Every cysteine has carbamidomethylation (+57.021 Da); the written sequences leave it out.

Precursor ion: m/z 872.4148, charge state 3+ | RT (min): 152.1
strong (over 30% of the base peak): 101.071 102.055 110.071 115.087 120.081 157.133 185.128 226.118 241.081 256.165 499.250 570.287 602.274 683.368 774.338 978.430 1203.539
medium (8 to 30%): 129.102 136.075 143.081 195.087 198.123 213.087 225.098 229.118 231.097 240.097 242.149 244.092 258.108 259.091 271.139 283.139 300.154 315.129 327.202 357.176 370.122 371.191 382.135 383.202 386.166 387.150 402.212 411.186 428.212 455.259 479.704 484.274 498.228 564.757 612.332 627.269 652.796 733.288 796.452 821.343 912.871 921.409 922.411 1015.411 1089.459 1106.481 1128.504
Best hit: AIAAQDLIQEEETPQGFFEDHGLG
Probability: 99%
Modified residues: none
Chemical formula: C115H171N29O41
Monoisotopic mass: 2614.2187 Da
Intensity explained: 85%
Bond coverage: 16 of 23
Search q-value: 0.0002
Taxon: Brugia malayi
Fragment ions:
ion	m/z
Q immonium	101.07
E immonium	102.06
H immonium	110.07
internal AA-28	115.09
F immonium	120.08
internal AA	143.08
a2	157.13
b2	185.13
internal HG	195.09
internal PQ-28	198.12
internal ET-18	213.09
internal PQ	226.12
internal DL	229.12
internal ET	231.10
internal QE-18	240.10
internal EE-18	241.08
internal IQ	242.15
internal QD	244.09
b3	256.17
internal QE	258.11
internal EE	259.09
internal AAQ	271.14
internal PQG	283.14
internal AQD	315.13
b4	327.20
internal QDL	357.18
internal IQE	371.19
internal EDH	382.14
y4	383.20
internal AAQD	386.17
internal QEE	387.15
internal AQDL	428.21
b5	455.26
internal LIQE	484.27
y5	498.23
b6	570.29
y11^2+	602.27
y6	627.27
y12^2+	652.80
b7	683.37
y7	774.34
b8	796.45
y8	921.41
y8 M+1	922.41
y9	978.43
y10-17	1089.46
y10	1106.48
y11	1203.54

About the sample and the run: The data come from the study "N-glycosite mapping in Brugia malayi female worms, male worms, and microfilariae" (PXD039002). The sample was obtained from Brugia malayi. Conditions of this sample: material: whole worms; time: adult male; treatment: PNGase F deglycosylation in 18O water; extract: total tryptic peptides (no enrichment). Proteins were subjected to digestion with trypsin. The instrument in this experiment was Q Exactive.